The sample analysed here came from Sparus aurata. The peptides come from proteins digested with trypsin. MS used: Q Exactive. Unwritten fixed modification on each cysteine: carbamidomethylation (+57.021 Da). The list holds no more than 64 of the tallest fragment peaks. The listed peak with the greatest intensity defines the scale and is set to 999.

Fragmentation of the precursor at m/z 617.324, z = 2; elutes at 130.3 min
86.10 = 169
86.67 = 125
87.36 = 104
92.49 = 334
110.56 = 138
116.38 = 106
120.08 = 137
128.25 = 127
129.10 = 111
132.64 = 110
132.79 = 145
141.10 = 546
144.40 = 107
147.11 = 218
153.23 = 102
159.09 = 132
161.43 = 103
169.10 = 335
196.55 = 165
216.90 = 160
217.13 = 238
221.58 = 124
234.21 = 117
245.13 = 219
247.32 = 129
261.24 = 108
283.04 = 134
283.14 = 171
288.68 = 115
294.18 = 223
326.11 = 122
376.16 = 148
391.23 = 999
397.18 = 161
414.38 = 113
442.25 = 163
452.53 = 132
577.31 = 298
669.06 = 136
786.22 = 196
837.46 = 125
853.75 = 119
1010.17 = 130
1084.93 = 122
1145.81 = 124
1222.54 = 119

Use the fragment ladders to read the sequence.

The precursor's neutral mass is 1232.633 Da, given m/z 617.324 and charge 2+.

From a start of water plus a proton (19.018), the y ions read from the C-terminal end:
y1 147.11: +128.09 = K
y2 294.18: +147.07 = F
y3 391.23: +97.05 = P
y4 577.31: +186.08 = W
y6 837.46: +260.15 = a mass that would fit F + L/I
Whole peptide (MH+) minus the last y ion: 396.18 = unidentified residues

b ions: N-terminus first, starting mass one proton (1.007):
b2 169.10: +168.09 = a mass that would fit A + P
b3 283.14: +114.04 = N
b4 397.18: +114.04 = N

That gives <168.09>NN<260.15>WPFK; these steps do not settle the rest.

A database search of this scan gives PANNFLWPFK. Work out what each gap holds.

168.09: PA, 168.090 by calculation
260.15: FL, 260.152 by calculation
The peptide's calculated mass is 1232.634 Da.

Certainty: 0.99
Peak assignments: y3+ 391.23, a2+ 141.10, b2+ 169.10, y4+ 577.31, int(PF-CO) 217.13, y2+ 294.18, int(PF) 245.13, y1+ 147.11, b3+ 283.14, imm(L/I) 86.10, b4+ 397.18, int(NNF) 376.16, imm(F) 120.08, imm(W) 159.09, y6+ 837.46, y1-H2O+ 129.10